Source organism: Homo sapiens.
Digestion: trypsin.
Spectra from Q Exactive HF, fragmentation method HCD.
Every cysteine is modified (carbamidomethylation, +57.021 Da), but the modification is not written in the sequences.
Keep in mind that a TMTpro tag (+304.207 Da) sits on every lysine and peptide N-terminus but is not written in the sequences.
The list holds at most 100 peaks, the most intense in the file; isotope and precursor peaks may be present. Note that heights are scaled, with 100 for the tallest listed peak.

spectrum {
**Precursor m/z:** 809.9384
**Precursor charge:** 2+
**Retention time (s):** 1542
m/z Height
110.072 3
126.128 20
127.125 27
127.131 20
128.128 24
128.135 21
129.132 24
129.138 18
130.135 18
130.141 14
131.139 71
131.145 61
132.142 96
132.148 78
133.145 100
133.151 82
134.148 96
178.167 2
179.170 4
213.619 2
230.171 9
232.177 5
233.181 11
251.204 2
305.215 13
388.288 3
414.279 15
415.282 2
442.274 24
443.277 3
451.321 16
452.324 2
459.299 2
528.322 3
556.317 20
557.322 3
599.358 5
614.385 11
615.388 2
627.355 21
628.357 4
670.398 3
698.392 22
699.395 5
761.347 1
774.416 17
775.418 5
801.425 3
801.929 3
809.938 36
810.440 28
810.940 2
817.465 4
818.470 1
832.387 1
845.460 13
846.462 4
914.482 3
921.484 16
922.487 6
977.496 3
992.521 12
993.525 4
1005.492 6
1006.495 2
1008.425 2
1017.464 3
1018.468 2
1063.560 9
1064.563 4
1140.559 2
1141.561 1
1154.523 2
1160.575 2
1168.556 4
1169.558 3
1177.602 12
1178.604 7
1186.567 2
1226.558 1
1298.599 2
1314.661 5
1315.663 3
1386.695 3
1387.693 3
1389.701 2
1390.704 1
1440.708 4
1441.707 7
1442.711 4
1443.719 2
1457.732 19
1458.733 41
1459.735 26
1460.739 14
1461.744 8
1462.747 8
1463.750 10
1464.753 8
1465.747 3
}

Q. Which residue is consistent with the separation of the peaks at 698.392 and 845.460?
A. Gap of 147.068 observed, consistent with residue mass 147.068 for phenylalanine (F).

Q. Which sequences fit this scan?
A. HNAAFCYK
Probability correct: 99%
Other possibilities: none found

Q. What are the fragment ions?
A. 451.321: y1, 614.385: y2, 774.416: y3, 921.484: y4, 992.521: y5, 1063.560: y6, 1177.602: y7, 442.274: b1, 556.317: b2, 627.355: b3, 698.392: b4, 845.460: b5, 1005.492: b6, 1168.556: b7, 1160.575: y7-NH3, 414.279: a1, 528.322: a2, 599.358: a3, 670.398: a4, 817.465: a5, 977.496: a6, 1140.559: a7, 801.425: precursor-NH3²⁺, 809.938: precursor²⁺, 110.072: immonium H, 305.215: intact tag, 126.128: tag reporter, 127.125: tag reporter, 127.131: tag reporter, 128.128: tag reporter, 128.135: tag reporter, 129.132: tag reporter, 129.138: tag reporter, 130.135: tag reporter, 130.141: tag reporter, 131.139: tag reporter, 131.145: tag reporter, 132.142: tag reporter, 132.148: tag reporter, 133.145: tag reporter, 133.151: tag reporter, 134.148: tag reporter, 415.282: a1 13C, 443.277: b1 13C, 452.324: y1 13C, 557.322: b2 13C, 615.388: y2 13C, 628.357: b3 13C, 699.395: b4 13C, 775.418: y3 13C, 801.929: precursor-NH3²⁺ 13C, 810.440: precursor²⁺ 13C, 810.940: precursor²⁺ 13C2, 818.470: a5 13C, 846.462: b5 13C, 922.487: y4 13C, 993.525: y5 13C, 1006.495: b6 13C, 1064.563: y6 13C, 1141.561: a7 13C, 1169.558: b7 13C, 1178.604: y7 13C